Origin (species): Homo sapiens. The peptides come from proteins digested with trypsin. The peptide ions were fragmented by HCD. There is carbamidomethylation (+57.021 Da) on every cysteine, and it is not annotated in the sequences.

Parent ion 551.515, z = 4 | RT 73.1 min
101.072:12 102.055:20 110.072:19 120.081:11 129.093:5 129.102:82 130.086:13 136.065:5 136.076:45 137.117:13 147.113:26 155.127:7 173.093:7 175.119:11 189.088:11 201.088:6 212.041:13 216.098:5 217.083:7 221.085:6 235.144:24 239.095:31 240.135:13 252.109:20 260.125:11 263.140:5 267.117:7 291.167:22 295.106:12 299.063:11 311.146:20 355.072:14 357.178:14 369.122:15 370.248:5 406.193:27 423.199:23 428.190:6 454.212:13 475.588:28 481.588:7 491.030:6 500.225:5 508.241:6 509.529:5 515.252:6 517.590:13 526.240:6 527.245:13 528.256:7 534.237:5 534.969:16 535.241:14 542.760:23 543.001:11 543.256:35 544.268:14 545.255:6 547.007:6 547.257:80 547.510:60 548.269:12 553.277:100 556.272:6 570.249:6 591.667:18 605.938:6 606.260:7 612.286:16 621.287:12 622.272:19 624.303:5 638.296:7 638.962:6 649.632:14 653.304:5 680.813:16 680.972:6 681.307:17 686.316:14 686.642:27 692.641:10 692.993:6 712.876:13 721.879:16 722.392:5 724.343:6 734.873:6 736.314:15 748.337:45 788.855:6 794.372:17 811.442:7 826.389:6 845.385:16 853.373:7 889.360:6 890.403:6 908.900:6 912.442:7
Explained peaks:
ion	m/z
y1 +K	147.113
y3 +GS	291.167
y4 +N[+0.9840]	406.193
y5 +E	535.241
y6 +S	622.272
y7 +N	736.314
y11(2+)	612.286
y12(2+) +H	680.813
y12(3+)	454.212
y14(2+) +SE	788.855
y14(3+)	526.240
y15(2+) +E	853.373
y17(3+) +IQ	649.632
b3 +KQI	370.248
b9(2+)	556.272
b16(3+)	638.296
b18(3+) +GS	686.316
y1-H2O	129.102
y1-NH3	130.086
y16-NH3(2+)	908.900
b2-NH3	240.135
b7-NH3	826.389
parent-H2O(4+)	547.007
parent-NH3(4+)	547.257
imm. Q	101.072
imm. E	102.055
imm. H	110.072
parent-NH3(4+)+i	547.510
Assignment: KQIQESEHMKVENSEN[+0.9840]GSK
How sure: 0.99
Modifications: deamidation on N16 | Molecular formula: C89H147N27O36S | Calculated monoisotopic mass: 2202.0223 Da | Explained intensity: 36% | Cleavages seen: 13 of 18 | Measured neutral mass: 2202.031 Da | Residues the ladder does not order: K1-Q2, S6-E7, K10-E12, G17-S18